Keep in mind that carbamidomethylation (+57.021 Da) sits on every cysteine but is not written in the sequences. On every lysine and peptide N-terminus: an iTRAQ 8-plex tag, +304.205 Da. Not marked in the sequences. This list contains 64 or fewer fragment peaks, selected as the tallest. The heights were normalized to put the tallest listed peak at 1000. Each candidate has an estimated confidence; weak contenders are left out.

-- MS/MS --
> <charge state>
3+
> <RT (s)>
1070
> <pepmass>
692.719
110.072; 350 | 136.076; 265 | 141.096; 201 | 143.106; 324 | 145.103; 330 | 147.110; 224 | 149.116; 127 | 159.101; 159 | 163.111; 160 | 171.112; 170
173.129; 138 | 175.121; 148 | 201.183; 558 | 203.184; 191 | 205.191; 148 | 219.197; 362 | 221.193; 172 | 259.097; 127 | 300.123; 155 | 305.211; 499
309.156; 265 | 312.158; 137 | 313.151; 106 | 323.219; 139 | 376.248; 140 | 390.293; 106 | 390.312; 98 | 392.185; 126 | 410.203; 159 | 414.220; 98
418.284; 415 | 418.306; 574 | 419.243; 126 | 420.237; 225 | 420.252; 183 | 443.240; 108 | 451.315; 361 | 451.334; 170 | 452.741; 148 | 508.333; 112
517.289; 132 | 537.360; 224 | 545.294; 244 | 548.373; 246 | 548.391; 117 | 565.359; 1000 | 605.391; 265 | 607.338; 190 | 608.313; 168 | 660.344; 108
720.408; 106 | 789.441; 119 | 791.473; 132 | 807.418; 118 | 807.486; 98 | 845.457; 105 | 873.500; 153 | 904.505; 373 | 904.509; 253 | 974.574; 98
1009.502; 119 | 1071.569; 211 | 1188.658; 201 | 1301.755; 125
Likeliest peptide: IFPPNTPTPN(deam)SGPK [0.90]
PTMs: deamidation on N10
Calculated monoisotopic mass: 2075.1513 Da
Cleavages seen: 7 of 13
From protein: Patatin (Ahy_Scaffold1g107416, A0A444WVN5)
Protein positions: 105-118
Fragment annotation: 565.359 -> b2+; 305.211 -> whole tag; 904.505 -> y6+; 451.315 -> y1+; 605.391 -> y3+; 309.156 -> int(PPN); 548.373 -> y2+; 537.360 -> a2+; 410.203 -> int(PPNT); 873.500 -> b5+; 789.441 -> y5-H2O+; 313.151 -> int(PNT); 974.574 -> b6+

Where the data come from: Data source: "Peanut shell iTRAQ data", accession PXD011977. Taxon: Arachis hypogaea. Sample details: run type: fraction series; material: shell; extract: high-pH reversed-phase peptide fraction; itraq channels: mixed treatment conditions. The proteins underwent trypsin digestion. The instrument was TripleTOF 5600.